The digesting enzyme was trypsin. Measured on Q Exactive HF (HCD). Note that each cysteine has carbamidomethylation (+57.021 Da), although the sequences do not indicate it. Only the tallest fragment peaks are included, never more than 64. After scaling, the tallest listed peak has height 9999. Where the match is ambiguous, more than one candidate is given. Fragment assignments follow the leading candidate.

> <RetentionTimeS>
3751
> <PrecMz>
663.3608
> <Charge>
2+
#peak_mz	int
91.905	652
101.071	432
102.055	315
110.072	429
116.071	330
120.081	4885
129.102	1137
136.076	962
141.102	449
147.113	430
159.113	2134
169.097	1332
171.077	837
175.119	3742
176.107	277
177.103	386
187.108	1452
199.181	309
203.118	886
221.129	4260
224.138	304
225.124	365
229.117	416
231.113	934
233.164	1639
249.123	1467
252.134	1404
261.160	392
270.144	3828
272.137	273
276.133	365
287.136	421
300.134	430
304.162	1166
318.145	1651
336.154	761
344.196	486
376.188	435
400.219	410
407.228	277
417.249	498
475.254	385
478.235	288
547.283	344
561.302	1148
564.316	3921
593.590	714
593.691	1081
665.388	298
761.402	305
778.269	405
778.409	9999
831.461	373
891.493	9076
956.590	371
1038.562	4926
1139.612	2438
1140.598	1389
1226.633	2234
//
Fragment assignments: y6 (778.409), y7 (891.493), y8 (1038.562), imm. F (120.081), internal-TF-CO (221.129), y4 (564.316), b3-H2O (270.144), y1 (175.119), y9 (1139.612), y10 (1226.633), a2 (159.113), internal-STF-H2O (318.145), internal-FL-CO (233.164), internal-TF (249.123), b2 (187.108), b2-H2O (169.097), y2 (304.162), y9-H2O(2+) (561.302), internal-TF-H2O (231.113), internal-STF (336.154), y3 (417.249), internal-FLD (376.188), y2-NH3 (287.136), internal-LD (229.117), y3-NH3 (400.219), internal-FL (261.160), internal-FLDV (475.254), y4-NH3 (547.283)
Assignment: VSTFLDVFIQ(+0.98)R
Estimated confidence: 99%
Other candidates: none
Modified residues: deamidation on Q10
Elemental formula: C62H96N14O18
Mass error: +3.3 ppm
Share of listed intensity explained: 80%
Bonds covered: 9 of 10
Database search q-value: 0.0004